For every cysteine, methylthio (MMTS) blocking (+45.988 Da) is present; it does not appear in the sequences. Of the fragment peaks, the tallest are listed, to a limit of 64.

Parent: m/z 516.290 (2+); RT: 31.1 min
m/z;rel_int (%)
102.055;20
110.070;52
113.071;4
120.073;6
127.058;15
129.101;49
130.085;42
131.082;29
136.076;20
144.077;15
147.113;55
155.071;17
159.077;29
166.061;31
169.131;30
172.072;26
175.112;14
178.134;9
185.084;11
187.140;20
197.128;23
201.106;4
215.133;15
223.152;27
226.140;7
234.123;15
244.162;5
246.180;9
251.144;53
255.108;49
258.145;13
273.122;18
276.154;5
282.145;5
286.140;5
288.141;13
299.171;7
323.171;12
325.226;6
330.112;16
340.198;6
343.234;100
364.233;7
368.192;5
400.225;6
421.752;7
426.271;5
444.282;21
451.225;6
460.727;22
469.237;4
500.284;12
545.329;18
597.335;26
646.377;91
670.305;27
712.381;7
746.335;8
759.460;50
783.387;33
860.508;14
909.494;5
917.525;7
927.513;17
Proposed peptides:
  NGTITTTPVK | 99%
Modifications: none | Calculated mass: 1030.5659 Da | Explained intensity: 51% | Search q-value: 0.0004 | From protein: Putative peptidyl-prolyl cis-trans isomerase Cbf2 (cbf2, Q0PAS1) | Location: 207-216 | Taxon: Campylobacter jejuni | Measured neutral mass: 1030.565 Da | Stretches of unproven order: none
Peak assignments: 147.11 is y1+; 246.18 is y2+; 343.23 is y3+; 444.28 is y4+; 545.33 is y5+; 646.38 is y6+; 759.46 is y7+; 860.51 is y8+; 917.53 is y9+; 172.07 is b2+; 273.12 is b3+; 129.10 is y1-H2O+; 130.09 is y1-NH3+; 325.23 is y3-H2O+; 426.27 is y4-H2O+; 421.75 is y8-H2O++; 255.11 is b3-H2O+; 368.19 is b4-H2O+; 469.24 is b5-H2O+; 144.08 is a2+; 131.08 is GT-CO internal; 159.08 is GT internal; 197.13 is PV internal

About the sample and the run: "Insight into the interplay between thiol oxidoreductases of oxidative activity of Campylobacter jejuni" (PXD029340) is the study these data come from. The sample was taken from Campylobacter jejuni subsp. jejuni 81116. Proteolytic enzyme: trypsin. The data come from Q Exactive.